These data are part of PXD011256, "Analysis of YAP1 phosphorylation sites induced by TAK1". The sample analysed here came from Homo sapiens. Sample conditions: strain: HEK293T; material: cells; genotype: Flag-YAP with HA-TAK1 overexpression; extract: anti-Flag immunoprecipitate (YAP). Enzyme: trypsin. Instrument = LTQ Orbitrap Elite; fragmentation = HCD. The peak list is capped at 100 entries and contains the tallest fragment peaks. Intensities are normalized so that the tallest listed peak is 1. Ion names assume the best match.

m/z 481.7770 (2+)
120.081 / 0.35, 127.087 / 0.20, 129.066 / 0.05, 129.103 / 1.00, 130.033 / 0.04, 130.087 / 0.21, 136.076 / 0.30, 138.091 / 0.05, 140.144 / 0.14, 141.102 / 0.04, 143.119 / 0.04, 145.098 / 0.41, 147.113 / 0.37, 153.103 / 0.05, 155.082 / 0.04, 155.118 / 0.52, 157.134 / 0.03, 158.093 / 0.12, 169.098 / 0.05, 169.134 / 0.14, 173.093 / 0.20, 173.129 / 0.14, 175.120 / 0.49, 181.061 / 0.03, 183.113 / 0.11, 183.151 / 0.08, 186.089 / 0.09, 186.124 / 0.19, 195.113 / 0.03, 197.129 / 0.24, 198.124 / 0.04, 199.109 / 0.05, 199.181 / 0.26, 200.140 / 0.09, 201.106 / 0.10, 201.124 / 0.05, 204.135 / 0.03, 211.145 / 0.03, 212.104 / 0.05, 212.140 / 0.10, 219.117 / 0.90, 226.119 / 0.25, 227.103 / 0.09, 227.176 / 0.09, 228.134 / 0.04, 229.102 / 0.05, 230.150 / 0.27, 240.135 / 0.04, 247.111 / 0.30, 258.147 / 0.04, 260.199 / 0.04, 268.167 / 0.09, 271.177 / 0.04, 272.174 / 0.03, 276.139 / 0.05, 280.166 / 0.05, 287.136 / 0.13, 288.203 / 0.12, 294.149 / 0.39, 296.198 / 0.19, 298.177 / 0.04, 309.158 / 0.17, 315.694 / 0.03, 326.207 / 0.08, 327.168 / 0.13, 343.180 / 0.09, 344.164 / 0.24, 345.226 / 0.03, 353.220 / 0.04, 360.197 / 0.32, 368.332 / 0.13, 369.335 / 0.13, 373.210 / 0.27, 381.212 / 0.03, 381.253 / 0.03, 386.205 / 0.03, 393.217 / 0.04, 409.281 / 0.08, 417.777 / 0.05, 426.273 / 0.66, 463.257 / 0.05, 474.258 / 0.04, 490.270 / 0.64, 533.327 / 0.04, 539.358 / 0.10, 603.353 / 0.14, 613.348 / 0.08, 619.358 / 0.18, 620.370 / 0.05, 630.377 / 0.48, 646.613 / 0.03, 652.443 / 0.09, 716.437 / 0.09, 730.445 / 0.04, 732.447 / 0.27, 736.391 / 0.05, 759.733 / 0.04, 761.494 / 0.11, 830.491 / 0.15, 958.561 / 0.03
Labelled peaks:
- 129.103: y1-H2O
- 219.117: a2
- 426.273: y4-CH4SO
- 490.270: y4
- 294.149: y2
- 147.113: y1
- 360.197: b3
- 247.111: b2
- 230.150: y2-CH4SO
- 344.164: internal PVM(ox)
- 130.087: y1-NH3
- 296.198: b3-CH4SO
- 603.353: y5
- 183.113: b2-CH4SO
- 539.358: y5-CH4SO
- 716.437: y6
- 652.443: y6-CH4SO
- 409.281: b4-CH4SO
- 276.139: y2-H2O
- 229.102: b2-H2O
- 393.217: y3
Shortlist:
1) M(ox)VLLPVM(ox)K	secure, 99%
Mods: oxidation on M1 and oxidation on M7; Chemical formula: C43H79N9O11S2; Monoisotopic mass: 961.5340 Da; Matched intensity: 41%; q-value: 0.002; Protein match: Spermatid perinuclear RNA-binding protein (STRBP, Q96SI9); Residues: 653-660; Organism: Homo sapiens